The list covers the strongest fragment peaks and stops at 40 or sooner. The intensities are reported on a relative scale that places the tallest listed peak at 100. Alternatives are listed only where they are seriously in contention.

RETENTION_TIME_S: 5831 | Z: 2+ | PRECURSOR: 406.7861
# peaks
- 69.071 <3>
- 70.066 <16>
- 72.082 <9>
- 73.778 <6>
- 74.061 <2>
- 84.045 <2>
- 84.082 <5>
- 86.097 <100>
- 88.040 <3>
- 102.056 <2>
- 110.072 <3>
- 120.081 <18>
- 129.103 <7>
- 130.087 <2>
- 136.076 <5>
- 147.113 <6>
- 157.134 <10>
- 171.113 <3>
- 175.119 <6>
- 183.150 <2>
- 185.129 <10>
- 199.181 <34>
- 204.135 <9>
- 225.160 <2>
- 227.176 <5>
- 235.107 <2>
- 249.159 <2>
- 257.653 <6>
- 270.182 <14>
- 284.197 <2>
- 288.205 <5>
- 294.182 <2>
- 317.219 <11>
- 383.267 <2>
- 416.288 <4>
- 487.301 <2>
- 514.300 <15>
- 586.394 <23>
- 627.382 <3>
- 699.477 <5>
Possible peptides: {"IIGIVIGK": "high, 99%"}
Modifications: none; Formula: C39H73N9O9; Calculated mass: 811.5531 Da; Explained intensity: 66%; Bond coverage: 7 of 7; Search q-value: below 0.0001; Protein: Meiosis-specific with OB domain-containing protein (Meiob, Q9D513); Neutral mass: 811.558 Da
Peak annotations: 72.08 (V immonium), 84.08 (K-NH3 immonium), 86.10 (L/I immonium), 129.10 (y1-H2O+), 130.09 (y1-NH3+), 147.11 (y1+), 171.11 (int IG), 199.18 (a2+), 204.14 (y2+), 227.18 (b2+), 270.18 (int GIV), 284.20 (b3+), 317.22 (y3+), 383.27 (int IGIV), 416.29 (y4+), 586.39 (y6+), 699.48 (y7+)

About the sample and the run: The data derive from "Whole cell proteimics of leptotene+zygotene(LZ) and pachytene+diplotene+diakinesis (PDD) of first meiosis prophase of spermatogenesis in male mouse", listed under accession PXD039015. Sample from Mus musculus. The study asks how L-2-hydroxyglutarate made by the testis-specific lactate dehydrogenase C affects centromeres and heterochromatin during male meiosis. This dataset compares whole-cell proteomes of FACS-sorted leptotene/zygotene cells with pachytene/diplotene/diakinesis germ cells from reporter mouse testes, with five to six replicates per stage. For digestion, trypsin was used. Instrument and fragmentation method: Q Exactive Plus, HCD.